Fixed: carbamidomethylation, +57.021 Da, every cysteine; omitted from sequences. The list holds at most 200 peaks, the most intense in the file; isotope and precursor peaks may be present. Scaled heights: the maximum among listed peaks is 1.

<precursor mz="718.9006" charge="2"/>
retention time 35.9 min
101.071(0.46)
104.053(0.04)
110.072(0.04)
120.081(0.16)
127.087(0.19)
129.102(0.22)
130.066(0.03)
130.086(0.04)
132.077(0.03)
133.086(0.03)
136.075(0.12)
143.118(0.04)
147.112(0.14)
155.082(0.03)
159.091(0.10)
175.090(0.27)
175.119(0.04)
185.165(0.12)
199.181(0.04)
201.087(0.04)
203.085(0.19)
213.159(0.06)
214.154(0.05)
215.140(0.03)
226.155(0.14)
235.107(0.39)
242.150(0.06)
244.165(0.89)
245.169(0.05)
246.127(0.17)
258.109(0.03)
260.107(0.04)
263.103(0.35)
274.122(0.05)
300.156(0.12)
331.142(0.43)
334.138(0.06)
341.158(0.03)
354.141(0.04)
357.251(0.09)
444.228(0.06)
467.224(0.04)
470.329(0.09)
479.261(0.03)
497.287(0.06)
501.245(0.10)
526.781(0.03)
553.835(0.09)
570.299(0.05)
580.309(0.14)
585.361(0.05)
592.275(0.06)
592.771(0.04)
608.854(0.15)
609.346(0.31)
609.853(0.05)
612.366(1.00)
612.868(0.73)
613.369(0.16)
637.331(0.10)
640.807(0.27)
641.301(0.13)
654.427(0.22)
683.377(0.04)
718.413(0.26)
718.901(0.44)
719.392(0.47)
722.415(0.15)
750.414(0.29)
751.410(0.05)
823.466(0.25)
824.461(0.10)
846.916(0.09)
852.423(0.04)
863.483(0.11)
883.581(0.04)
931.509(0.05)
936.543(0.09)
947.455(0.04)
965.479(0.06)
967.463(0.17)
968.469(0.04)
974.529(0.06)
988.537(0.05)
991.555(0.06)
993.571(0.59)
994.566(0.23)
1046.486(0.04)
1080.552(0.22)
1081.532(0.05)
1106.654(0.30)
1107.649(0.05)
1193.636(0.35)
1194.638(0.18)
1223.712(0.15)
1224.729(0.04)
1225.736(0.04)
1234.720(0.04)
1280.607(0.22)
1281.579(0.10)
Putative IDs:
1) AMQLGITHDILPK - 99%
Mods: none | Theoretical neutral mass: 1435.7857 Da | Share of listed intensity explained: 50% | Bonds covered: 12 of 12 | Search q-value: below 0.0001 | Protein: Cytochrome b-c1 complex subunit 7 (NEZAVI_LOCUS14079, A0A9P0HPX7) | Species: Nezara viridula | Measured neutral mass: 1435.787 Da
Fragment ions: 101.071 -> Imm-Q, 104.053 -> Imm-M, 110.072 -> Imm-H, 129.102 -> y1-H2O, 130.086 -> y1-NH3, 147.112 -> y1, 175.090 -> a2, 203.085 -> b2, 214.154 -> internal QL-CO, 215.140 -> internal IT, 226.155 -> y2-H2O, 242.150 -> internal QL, 244.165 -> y2, 245.169 -> y2 iso1, 260.107 -> internal MQ, 331.142 -> b3, 354.141 -> internal THD, 357.251 -> y3, 444.228 -> b4, 467.224 -> internal ITHD, 470.329 -> y4, 479.261 -> internal HDIL, 497.287 -> y9^2, 501.245 -> b5, 553.835 -> y10^2, 585.361 -> y5, 608.854 -> y11-H2O^2, 609.346 -> y11-NH3^2, 609.853 -> y11-NH3^2 iso1, 637.331 -> b12-NH3^2, 683.377 -> y12^2, 718.901 -> parent^2, 722.415 -> y6, 823.466 -> y7, 852.423 -> b8, 936.543 -> y8, 967.463 -> b9, 968.469 -> b9 iso1, 993.571 -> y9, 994.566 -> y9 iso1, 1080.552 -> b10, 1106.654 -> y10, 1107.649 -> y10 iso1, 1193.636 -> b11, 1194.638 -> b11 iso1, 1234.720 -> y11

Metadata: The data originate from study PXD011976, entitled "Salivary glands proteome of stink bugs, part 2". The material is from Nezara viridula. Digest: trypsin. Data were collected on Q Exactive Plus.